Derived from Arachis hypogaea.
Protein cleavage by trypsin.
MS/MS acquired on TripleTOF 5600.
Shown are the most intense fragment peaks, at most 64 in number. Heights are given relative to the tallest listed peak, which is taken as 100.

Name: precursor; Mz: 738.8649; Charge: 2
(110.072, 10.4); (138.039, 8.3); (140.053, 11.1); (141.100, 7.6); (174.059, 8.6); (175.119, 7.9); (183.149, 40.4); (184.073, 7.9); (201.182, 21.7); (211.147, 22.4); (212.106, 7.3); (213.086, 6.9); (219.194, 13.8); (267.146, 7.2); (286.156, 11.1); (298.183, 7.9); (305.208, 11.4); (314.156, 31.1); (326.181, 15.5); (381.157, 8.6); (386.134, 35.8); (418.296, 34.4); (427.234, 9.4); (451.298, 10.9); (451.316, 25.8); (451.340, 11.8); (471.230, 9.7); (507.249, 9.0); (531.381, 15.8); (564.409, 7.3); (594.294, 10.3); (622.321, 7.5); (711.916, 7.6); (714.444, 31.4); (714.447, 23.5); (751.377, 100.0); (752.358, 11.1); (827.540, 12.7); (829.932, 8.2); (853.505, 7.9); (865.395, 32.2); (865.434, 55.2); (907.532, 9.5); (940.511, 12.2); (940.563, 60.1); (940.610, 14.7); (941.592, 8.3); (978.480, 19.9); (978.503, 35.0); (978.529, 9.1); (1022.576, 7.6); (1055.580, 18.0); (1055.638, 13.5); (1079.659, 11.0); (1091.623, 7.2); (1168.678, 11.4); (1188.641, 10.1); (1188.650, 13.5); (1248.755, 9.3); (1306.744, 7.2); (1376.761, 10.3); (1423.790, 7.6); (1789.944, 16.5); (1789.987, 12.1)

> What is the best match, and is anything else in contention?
{"(+42.01)-MDPILNPFSSGTR": "very strong, 99%"}

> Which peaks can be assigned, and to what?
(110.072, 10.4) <?>; (138.039, 8.3) <?>; (140.053, 11.1) <?>; (141.100, 7.6) <?>; (174.059, 8.6) <b(1)>; (175.119, 7.9) <y(1)>; (183.149, 40.4) <?>; (184.073, 7.9) <?>; (201.182, 21.7) <?>; (211.147, 22.4) <?>; (212.106, 7.3) <?>; (213.086, 6.9) <?>; (219.194, 13.8) <?>; (267.146, 7.2) <?>; (286.156, 11.1) <?>; (298.183, 7.9) <?>; (305.208, 11.4) <?>; (314.156, 31.1) <?>; (326.181, 15.5) <?>; (381.157, 8.6) <?>; (386.134, 35.8) <?>; (418.296, 34.4) <?>; (427.234, 9.4) <?>; (451.298, 10.9) <?>; (451.316, 25.8) <?>; (451.340, 11.8) <?>; (471.230, 9.7) <?>; (507.249, 9.0) <y(5)>; (531.381, 15.8) <?>; (564.409, 7.3) <?>; (594.294, 10.3) <b(5)-H2O>; (622.321, 7.5) <?>; (711.916, 7.6) <?>; (714.444, 31.4) <?>; (714.447, 23.5) <?>; (751.377, 100.0) <y(7)>; (752.358, 11.1) <?>; (827.540, 12.7) <?>; (829.932, 8.2) <?>; (853.505, 7.9) <?>; (865.395, 32.2) <?>; (865.434, 55.2) <?>; (907.532, 9.5) <?>; (940.511, 12.2) <?>; (940.563, 60.1) <?>; (940.610, 14.7) <?>; (941.592, 8.3) <?>; (978.480, 19.9) <?>; (978.503, 35.0) <y(9)>; (978.529, 9.1) <?>; (1022.576, 7.6) <?>; (1055.580, 18.0) <?>; (1055.638, 13.5) <?>; (1079.659, 11.0) <?>; (1091.623, 7.2) <?>; (1168.678, 11.4) <?>; (1188.641, 10.1) <y(11)>; (1188.650, 13.5) <?>; (1248.755, 9.3) <?>; (1306.744, 7.2) <?>; (1376.761, 10.3) <?>; (1423.790, 7.6) <?>; (1789.944, 16.5) <?>; (1789.987, 12.1) <?>

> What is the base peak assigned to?
m/z 751.377 is due to y(7), that is, the last 7 residues (PFSSGTR), charge 1+.

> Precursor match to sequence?
+5.0 ppm, based on a calculated m/z of 738.8612.